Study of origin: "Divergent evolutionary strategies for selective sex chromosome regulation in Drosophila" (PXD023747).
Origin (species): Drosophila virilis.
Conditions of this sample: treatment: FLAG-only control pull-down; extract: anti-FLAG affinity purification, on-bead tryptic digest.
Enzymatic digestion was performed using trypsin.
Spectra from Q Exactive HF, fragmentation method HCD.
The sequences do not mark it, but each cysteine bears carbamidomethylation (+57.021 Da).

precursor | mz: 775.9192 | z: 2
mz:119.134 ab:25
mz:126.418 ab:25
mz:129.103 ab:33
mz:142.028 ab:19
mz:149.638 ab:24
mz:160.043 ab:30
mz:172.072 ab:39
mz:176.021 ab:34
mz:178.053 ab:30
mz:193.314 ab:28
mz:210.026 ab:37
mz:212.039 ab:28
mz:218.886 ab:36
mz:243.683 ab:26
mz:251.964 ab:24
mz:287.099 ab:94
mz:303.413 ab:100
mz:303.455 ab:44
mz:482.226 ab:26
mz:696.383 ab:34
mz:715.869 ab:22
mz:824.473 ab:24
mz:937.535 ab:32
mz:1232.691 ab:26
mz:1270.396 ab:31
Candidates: {"NGDIVDIKGHGAVQK": "90%"}
Modified residues: none | Molecular formula: C66H111N21O22 | Matched intensity: 29% | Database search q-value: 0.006 | From protein: Large ribosomal subunit protein eL21 (Dvir\GJ15013, B4LQQ0) | Residues: 36-50 | Precursor neutral mass: 1549.824 Da
Peak annotations:
- y7, 696.383
- y8, 824.473
- b2, 172.072
- b3, 287.099
- y1-H2O, 129.103
- b5-NH3, 482.226